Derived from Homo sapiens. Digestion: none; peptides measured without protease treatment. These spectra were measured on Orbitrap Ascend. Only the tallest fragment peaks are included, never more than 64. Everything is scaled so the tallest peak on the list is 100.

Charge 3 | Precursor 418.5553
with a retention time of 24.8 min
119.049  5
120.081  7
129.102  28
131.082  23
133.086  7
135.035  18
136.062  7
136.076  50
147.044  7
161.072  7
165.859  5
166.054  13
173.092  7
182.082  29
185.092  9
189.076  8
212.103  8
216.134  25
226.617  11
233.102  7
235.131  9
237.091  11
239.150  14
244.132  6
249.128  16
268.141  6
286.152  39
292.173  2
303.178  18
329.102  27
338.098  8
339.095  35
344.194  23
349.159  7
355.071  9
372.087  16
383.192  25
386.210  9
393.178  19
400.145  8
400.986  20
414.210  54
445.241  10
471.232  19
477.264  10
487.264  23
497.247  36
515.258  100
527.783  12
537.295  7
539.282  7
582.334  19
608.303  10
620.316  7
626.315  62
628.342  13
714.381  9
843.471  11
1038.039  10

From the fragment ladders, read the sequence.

The precursor ion (m/z 418.5553, charge 3+) has a neutral mass of 1252.644 Da.

y ions: C-terminus first, starting mass water plus a proton (19.018):
y1 182.082: +163.064 = Y
y(n) 539.282: +357.200 = an unassigned stretch
y(n) 626.315: +87.033 = S
MH+ exceeds the last y ion by 627.34, corresponding to an unassigned stretch

For the b series, read from the N-terminus and start from a proton (1.007):
b2 286.152: +285.145 = a mass that would fit E + R, or V + W
b3 414.210: +128.058 = Q
b4 515.258: +101.048 = T
b5 628.342: +113.084 = L/I
b7 843.471: +215.129 = a mass that would fit K + S
From the end of the b ladder to the whole peptide (MH+, less water): 392.17 = an unassigned stretch

Across the two ladders, b 843.471 to the complement of y 539.282: 128.09 = K
Across the two ladders, b 843.471 to the complement of y 182.082: 229.11 = a mass that would fit Q + T

Combined: [gap 285.145]QTLSK[gap 229.11]Y. These steps give only the mass of each gap. L = Leu or Ile.

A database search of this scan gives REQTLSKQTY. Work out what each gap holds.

RE accounts for the 285.145 gap (calc. 285.144).
QT accounts for the 229.11 gap (calc. 229.106).
Calculated mass 1252.641 Da; observed 1252.644 Da.

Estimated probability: 99%
Marked peaks: 515.258 (b4) | 626.315 (y5) | 414.210 (b3) | 136.076 (imm. Y) | 286.152 (b2) | 497.247 (b4-H2O) | 182.082 (y1) | 216.134 (SK internal) | 487.264 (a4) | 344.194 (SKQ internal) | 393.178 (y3-H2O) | 249.128 (b4-H2O^2+) | 628.342 (b5) | 527.783 (b9-H2O^2+) | 843.471 (b7) | 445.241 (SKQT internal) | 608.303 (y5-H2O) | 477.264 (b8-H2O^2+) | 539.282 (y4) | 268.141 (b2-H2O)